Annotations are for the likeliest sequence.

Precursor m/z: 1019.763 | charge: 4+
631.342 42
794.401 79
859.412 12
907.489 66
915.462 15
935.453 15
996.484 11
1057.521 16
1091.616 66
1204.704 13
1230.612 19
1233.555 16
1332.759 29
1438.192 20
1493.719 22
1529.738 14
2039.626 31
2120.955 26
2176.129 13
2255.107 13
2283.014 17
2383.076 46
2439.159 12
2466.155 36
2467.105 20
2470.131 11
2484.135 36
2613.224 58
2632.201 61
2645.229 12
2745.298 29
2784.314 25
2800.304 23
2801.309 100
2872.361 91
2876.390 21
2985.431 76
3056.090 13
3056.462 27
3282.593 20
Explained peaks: 2801.309 b23, 2872.361 b24, 794.401 y6, 2985.431 b25, 907.489 y7, 1091.616 y9, 2613.224 b21-H2O, 2383.076 b19, 631.342 y5, 2466.155 b20-H2O, 2484.135 b20, 1332.759 y12, 3056.462 b26, 2120.955 b17, 2784.314 b23-NH3, 3282.593 b28, 2467.105 b20-NH3, 1233.555 b20-H2O(2+), 1204.704 y10
Peptide call: LM(ox)EDLDRNKDQEVNFQEYVTFLGALALIYNE(cam)ALK
Estimated confidence: doubtful
Other possibilities: LM(ox)EDLDRNKDQEVNFQEYVTFLGALALIYNEALK(cam) [doubtful]
The doubt is over which residue is modified.

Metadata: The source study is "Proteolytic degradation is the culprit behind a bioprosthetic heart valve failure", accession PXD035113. The material is from Homo sapiens. The protease here was trypsin. Instrument used: maXis.